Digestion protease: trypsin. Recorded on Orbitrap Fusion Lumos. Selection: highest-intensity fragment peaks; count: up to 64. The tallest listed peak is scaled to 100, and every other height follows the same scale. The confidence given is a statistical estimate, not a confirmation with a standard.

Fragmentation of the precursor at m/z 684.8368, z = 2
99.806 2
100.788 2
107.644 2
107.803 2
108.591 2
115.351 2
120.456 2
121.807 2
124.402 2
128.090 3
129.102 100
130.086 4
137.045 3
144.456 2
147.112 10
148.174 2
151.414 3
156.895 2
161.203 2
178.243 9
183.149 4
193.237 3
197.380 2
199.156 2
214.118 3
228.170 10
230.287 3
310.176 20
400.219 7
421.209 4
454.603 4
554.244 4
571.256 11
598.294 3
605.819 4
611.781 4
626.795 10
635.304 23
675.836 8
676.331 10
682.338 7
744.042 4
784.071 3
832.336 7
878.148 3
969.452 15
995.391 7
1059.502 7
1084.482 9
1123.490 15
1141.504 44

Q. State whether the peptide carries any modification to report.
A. Yes: deamidation on N4.

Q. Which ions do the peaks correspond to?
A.
* 147.112 = y(1) +K
* 310.176 = y(2) +Y
* 554.244 = y(4) +DE
* 682.338 = y(5) +K
* 969.452 = y(8) +GTE
* 1084.482 = y(9) +N[Deamidated]
* 1141.504 = y(10) +G
* 571.256 = y(10)++
* 635.304 = y(11)++ +K
* 228.170 = b(2) +VK
* 400.219 = b(4) +GN[Deamidated]
* 1059.502 = b(10)
* 611.781 = b(11)++ +Y
* 129.102 = y(1)-H2O
* 130.086 = y(1)-NH3
* 421.209 = y(3)-H2O
* 1123.490 = y(10)-H2O
* 626.795 = y(11)-NH3++
* 675.836 = parent-H2O++
* 676.331 = parent-NH3++

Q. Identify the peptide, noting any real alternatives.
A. VKGN[Deamidated]GTEKDEYK - very strong

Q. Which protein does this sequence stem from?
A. 50S ribosomal protein L7/L12 (CUB97_02415, A0A2M8MB88), residues 419 to 430; it is shared, with other genes numbering 6.

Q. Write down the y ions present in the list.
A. y1, y2, y4, y5, y8, y9, y10 and y11.